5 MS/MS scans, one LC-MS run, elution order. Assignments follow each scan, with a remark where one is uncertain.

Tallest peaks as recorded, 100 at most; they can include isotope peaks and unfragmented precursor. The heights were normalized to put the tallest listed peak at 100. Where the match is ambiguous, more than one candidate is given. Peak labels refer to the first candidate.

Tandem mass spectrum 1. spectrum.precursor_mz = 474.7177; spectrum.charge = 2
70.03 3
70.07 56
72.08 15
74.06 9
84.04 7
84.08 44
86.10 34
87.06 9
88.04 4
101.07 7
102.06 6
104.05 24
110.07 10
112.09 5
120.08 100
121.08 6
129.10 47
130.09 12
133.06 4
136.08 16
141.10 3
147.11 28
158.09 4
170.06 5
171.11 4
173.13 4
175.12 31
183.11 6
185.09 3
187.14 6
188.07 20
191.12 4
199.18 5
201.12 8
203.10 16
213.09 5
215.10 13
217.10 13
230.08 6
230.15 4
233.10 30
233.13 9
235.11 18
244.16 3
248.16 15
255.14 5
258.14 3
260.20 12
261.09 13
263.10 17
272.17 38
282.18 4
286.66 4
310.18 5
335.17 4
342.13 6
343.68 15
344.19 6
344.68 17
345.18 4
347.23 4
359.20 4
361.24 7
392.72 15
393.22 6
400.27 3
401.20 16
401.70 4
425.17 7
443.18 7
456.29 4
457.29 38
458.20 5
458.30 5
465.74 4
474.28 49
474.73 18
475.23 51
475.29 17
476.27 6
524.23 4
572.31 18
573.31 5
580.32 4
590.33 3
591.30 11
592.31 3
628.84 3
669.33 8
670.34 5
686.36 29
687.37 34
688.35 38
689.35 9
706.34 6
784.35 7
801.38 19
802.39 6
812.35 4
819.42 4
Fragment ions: imm. P at 70.07, imm. V at 72.08, imm. T at 74.06, imm. E-H2O at 84.04, imm. K-NH3 at 84.08, imm. D at 88.04, imm. E at 102.06, imm. M at 104.05, y1-H2O at 129.10, y1-NH3 at 130.09, y1 at 147.11, a2 at 233.10, b2 at 261.09, EPD internal at 342.13, y6++ at 344.68, y6++ 13C at 345.18, y3 at 347.23, PDET internal at 443.18, y5 at 591.30, y5 13C at 592.31, y6 at 688.35, y6 13C at 689.35
Suggested sequence: MEPDETVK
Assignment confidence: toss-up, 55%
Not ruled out: something unlisted [toss-up, 45%]

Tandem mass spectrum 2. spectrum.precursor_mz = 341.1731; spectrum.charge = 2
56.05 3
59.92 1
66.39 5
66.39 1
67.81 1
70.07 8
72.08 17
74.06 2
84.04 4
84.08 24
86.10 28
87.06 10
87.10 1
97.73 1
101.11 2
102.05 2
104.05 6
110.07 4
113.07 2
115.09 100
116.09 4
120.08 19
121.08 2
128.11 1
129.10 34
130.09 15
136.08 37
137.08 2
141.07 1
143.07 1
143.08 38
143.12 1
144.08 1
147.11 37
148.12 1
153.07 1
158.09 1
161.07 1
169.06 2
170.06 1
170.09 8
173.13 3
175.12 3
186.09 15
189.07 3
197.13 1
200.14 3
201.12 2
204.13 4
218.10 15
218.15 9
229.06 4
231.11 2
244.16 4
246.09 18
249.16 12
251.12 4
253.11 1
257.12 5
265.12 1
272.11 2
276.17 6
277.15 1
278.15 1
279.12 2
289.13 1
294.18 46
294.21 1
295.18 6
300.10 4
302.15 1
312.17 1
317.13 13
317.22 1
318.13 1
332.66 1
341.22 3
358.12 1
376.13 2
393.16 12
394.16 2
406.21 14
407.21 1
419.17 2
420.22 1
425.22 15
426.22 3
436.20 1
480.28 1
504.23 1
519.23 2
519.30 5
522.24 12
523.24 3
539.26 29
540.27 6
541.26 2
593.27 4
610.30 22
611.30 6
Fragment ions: none
Suggested sequence: no confident match

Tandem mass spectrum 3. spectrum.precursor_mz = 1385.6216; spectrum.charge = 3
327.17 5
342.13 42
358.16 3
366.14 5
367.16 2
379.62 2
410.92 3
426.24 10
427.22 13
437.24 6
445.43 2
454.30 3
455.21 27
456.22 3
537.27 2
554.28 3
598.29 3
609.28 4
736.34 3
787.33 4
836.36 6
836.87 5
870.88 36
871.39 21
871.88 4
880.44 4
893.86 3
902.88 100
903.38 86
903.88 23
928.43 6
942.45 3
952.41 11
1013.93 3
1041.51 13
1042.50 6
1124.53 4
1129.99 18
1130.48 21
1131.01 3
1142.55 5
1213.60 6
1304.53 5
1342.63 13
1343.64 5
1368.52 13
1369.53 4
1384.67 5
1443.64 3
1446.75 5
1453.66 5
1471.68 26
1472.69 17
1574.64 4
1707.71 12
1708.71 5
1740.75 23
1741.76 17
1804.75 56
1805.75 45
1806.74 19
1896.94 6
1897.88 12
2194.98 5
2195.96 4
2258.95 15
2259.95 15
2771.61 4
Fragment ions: PSAA internal at 327.17, PDE internal at 342.13, IDE internal at 358.16, PSAAV internal at 426.24, EIPP internal at 437.24, b5 at 454.30, PDEI internal at 455.21, PDEI internal 13C at 456.22, PPLEGD internal at 609.28, y16-CH4SO++ at 870.88, y16-CH4SO++ 13C at 871.39, y16++ at 902.88, y16++ 13C at 903.38, y16++ 13C2 at 903.88, b9 at 942.45, y8 at 952.41, b10 at 1041.51, b10 13C at 1042.50, b11-H2O at 1124.53, y20++ at 1129.99, b11 at 1142.55, b12 at 1213.60, y12-CH4SO at 1304.53, b13 at 1342.63, b13 13C at 1343.64, y12 at 1368.52, y12 13C at 1369.53, b14-H2O at 1453.66, b14 at 1471.68, b14 13C at 1472.69, y15 at 1707.71, y15 13C at 1708.71, y16-CH4SO at 1740.75, y16-CH4SO 13C at 1741.76, y16 at 1804.75, y16 13C at 1805.75, y16 13C2 at 1806.74, b19 at 1896.94, y20 at 2258.95, y20 13C at 2259.95
Suggested sequence: LGLGIDEDEVTAEEPSAAVPDEIPPLEGDEDASRM[Oxidation]EEVD
Assignment confidence: very likely, 90%

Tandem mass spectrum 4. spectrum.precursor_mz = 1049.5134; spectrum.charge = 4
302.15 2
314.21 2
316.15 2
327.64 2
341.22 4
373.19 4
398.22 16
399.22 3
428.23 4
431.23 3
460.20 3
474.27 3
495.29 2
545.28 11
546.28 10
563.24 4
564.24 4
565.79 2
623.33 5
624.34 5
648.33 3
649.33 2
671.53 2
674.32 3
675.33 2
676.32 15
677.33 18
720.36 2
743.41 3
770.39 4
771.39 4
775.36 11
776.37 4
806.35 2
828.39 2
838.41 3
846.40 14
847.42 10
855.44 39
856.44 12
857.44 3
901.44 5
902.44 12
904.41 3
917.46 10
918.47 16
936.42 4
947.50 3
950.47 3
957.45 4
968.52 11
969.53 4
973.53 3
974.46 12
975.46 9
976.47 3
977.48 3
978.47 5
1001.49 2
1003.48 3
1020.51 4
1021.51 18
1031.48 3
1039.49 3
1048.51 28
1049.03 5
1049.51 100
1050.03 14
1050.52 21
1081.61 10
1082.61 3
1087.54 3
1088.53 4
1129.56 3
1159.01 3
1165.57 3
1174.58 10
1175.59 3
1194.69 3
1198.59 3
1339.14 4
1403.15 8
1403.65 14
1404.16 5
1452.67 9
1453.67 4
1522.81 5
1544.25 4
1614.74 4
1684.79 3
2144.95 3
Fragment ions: none
Suggested sequence: unassigned

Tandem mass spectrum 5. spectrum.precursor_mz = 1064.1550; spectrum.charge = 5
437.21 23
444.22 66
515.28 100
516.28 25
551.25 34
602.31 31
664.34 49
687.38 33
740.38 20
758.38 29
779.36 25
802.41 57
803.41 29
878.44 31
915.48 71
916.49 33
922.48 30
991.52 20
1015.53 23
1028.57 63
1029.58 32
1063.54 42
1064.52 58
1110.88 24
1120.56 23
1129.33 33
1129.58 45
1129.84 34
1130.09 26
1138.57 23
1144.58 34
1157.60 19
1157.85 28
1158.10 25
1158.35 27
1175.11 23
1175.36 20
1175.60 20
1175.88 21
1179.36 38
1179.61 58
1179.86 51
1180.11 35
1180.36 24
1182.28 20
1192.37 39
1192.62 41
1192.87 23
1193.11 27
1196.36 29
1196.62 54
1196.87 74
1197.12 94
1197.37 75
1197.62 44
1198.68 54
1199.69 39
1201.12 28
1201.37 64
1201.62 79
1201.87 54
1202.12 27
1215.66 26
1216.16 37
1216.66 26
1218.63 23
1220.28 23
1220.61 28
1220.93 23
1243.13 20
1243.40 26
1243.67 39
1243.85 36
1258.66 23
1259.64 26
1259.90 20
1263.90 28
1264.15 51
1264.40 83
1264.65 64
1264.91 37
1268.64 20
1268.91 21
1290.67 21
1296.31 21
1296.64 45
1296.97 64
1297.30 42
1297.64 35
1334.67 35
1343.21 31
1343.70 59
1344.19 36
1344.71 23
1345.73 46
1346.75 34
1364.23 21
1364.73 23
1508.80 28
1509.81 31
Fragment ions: none
Suggested sequence: none found

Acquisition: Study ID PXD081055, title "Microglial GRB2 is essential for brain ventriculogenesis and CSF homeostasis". The material is from Mus musculus. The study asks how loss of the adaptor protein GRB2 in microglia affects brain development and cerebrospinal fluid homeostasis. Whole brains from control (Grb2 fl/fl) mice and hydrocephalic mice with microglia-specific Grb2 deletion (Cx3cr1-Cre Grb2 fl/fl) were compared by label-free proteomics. Whole brain lysed in RIPA, reduced, alkylated, chloroform/methanol precipitated, LysC/trypsin digested, C18 desalted; nanoLC (nanoACQUITY C18, 180 min gradient) on Q Exactive Plus, data-dependent top-20 HCD, label-free quantification. Recorded for this sample: material: whole brain; genotype: wild type (Grb2 fl/fl control). The proteins had been digested by trypsin. Tandem mass spectra were obtained on Q Exactive Plus by means of HCD fragmentation.